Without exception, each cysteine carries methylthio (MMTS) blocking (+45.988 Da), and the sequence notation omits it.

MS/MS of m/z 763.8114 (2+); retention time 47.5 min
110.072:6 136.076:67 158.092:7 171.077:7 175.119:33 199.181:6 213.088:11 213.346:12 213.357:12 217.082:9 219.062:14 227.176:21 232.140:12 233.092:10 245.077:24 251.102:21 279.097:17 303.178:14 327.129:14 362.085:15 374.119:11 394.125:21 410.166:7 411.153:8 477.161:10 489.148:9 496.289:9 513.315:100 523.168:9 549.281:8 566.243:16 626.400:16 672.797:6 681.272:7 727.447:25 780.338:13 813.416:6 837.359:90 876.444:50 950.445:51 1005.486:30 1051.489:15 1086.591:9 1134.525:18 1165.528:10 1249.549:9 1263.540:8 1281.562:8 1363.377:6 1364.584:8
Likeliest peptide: CPDNTLGVDCIER
Posterior probability: 0.99
Formula: C59H99N17O22S4
Monoisotopic mass: 1525.6033 Da
Intensity explained: 32%
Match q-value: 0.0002
Protein match: Nidogen-1 (Nid1, P10493)
Location: 1232-1244
Taxon: Mus musculus
Neutral mass: 1525.608 Da
Residues the ladder does not order: C1-D3, C10-E12
Annotated peaks: 158.092 = y_1-NH3, 175.119 = y_1, 219.062 = a_2, 327.129 = internal PDN, 362.085 = b_3, 566.243 = y_4, 681.272 = y_5, 780.338 = y_6, 837.359 = y_7, 950.445 = y_8, 1051.489 = y_9, 1165.528 = y_10, 1263.540 = y_11-NH3
Probable second peptide in the scan: YDDEECTLPIAGR (2+, m/z 764.33): 232.140 = y_2, 279.097 = b_2, 303.178 = y_3, 394.125 = b_3, 513.315 = y_5, 523.168 = b_4, 626.400 = y_6, 727.447 = y_7, 876.444 = y_8, 1005.486 = y_9, 1134.525 = y_10, 1249.549 = y_11, 1364.584 = y_12

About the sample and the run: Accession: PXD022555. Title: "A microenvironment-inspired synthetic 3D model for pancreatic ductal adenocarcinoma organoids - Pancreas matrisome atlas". The origin of the sample is Mus musculus. Atlas of the normal mouse pancreas matrisome, built to inform a synthetic 3D matrix for pancreatic ductal adenocarcinoma organoids. Extracellular matrix proteins from normal pancreata of 10 C57BL/6 mice were profiled by label-free LC-MS/MS. ECM proteins solubilised in urea/SDS, reduced (TCEP), alkylated (MMTS), deglycosylated (PNGaseF), S-Trap trypsin digestion, C18 desalting; nano-LC C18 70 min gradient, Q Exactive HF-X data-dependent MS2, label-free quantification, repeated injections. Conditions of this sample: strain: C57BL/6; material: pancreas; health: normal; extract: extracellular matrix proteins. Proteins were digested with trypsin. The instrument used was Q Exactive HF-X.